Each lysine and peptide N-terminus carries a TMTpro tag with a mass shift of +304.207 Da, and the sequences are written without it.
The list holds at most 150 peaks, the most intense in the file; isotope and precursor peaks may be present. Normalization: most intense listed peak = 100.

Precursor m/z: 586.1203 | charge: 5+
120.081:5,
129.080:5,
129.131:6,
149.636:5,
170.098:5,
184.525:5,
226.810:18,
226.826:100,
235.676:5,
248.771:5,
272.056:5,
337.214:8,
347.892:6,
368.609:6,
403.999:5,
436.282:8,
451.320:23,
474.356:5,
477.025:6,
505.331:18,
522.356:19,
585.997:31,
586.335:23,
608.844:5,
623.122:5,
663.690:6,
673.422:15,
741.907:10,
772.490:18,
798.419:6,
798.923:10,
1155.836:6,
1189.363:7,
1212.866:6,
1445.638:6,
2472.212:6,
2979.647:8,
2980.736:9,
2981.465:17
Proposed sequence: TVPAVVFTDPEIAAAGMTEAEAK [0.90]
Elemental formula: C118[13C]14H214N26[15N]4O41S | Monoisotopic mass: 2925.5655 Da | Precursor error: -0.1 ppm | Intensity explained: 26% | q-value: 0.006 | Protein match: Dihydrolipoyl dehydrogenase (pdhD, Q6MPR7) | Position in protein: 345-367 | Protein's organism: Bdellovibrio bacteriovorus | Measured neutral mass: 2925.565 Da | Residues the ladder does not order: T1-V2, P3-A4, V6-P10, E11-E21
Peak assignments: {"120.081": "F immonium", "129.131": "tag reporter", "451.320": "y1", "505.331": "b2", "522.356": "y2", "673.422": "b4", "772.490": "b5", "798.419": "y13++", "798.923": "y13++ isotope"}

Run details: The analysed material came from Bdellovibrio bacteriovorus HD100. The sample: strain: HD100 and K-12 MG1655; material: cell pellet; genotype: wild type; medium: Ca/HEPES buffer. Proteolysis was carried out with trypsin. Mass spectrometer: Orbitrap Fusion Lumos.